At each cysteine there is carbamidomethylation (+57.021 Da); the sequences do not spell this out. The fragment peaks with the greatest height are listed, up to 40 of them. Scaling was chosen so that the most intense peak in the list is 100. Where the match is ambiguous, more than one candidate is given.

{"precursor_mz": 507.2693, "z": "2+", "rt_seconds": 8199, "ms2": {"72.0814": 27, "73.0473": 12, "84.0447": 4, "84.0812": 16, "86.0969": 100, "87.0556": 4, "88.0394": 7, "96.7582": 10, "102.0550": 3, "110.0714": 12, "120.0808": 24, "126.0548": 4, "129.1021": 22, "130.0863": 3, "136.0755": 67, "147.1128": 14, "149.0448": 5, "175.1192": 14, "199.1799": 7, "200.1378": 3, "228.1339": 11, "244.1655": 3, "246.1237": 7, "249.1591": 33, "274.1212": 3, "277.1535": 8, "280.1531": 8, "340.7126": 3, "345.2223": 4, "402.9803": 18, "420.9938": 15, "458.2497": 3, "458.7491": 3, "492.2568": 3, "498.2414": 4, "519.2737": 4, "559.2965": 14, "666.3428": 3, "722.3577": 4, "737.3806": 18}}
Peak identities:
72.0814: immonium V
84.0447: immonium E-H2O
84.0812: immonium K-NH3
86.0969: immonium L/I
102.0550: immonium E
120.0808: immonium F
129.1021: y1-H2O
130.0863: y1-NH3
136.0755: immonium Y
147.1128: y1
249.1591: a2
277.1535: b2
519.2737: y5
666.3428: y6
737.3806: y7
Rank 1: LYAFSEGVK (confident, 98%)
Formula: C48H72N10O14; Monoisotopic mass: 1012.5229 Da; Precursor mass error: +1.1 ppm; Matched intensity: 66%; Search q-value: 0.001; Protein: UBC core domain-containing protein (TRIADDRAFT_37524, B3RUZ6); Position in protein: 147-155

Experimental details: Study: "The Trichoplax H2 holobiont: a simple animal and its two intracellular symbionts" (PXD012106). Derived from Trichoplax sp. H2. Sample details: material: whole animals. The protease here was trypsin. The mass spectrometer used was Q Exactive, with HCD as the fragmentation method.